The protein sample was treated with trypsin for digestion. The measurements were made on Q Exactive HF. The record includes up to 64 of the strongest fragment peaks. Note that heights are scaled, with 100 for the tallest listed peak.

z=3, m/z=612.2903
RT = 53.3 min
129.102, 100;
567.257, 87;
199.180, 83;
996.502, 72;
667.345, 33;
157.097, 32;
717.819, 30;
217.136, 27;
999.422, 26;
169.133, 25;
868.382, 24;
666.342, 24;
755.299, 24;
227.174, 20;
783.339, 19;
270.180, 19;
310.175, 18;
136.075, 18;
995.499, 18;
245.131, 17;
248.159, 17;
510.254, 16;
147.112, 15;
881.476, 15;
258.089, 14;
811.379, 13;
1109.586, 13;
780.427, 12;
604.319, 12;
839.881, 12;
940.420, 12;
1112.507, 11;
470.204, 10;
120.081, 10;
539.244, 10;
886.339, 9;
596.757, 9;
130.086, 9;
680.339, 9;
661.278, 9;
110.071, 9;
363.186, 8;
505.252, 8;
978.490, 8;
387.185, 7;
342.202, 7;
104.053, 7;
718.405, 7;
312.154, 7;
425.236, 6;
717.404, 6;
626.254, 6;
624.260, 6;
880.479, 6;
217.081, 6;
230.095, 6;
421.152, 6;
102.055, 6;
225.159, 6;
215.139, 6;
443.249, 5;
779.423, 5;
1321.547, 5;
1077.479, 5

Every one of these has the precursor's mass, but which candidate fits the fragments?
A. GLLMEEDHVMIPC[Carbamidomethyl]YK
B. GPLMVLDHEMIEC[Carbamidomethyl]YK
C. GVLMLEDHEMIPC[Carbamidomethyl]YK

GVLMLEDHEMIPC[Carbamidomethyl]YK, choice C.

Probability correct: 99%
Labelled peaks: {"147.11": "y_1", "310.18": "y_2", "470.20": "y_3", "567.26": "y_4", "680.34": "y_5", "811.38": "y_6", "940.42": "y_7", "1077.48": "y_8", "539.24": "y_8++", "596.76": "y_9++", "1321.55": "y_10", "661.28": "y_10++", "717.82": "y_11++", "783.34": "y_12++", "839.88": "y_13++", "157.10": "b_2", "270.18": "b_3", "130.09": "y_1-NH3", "129.10": "a_2", "217.14": "internal-LM-CO", "230.10": "internal-PC[Carbamidomethyl]-CO", "245.13": "internal-LM", "258.09": "internal-PC[Carbamidomethyl]", "421.15": "internal-PC[Carbamidomethyl]Y", "102.06": "Imm-E", "104.05": "Imm-M", "110.07": "Imm-H", "136.08": "Imm-Y"}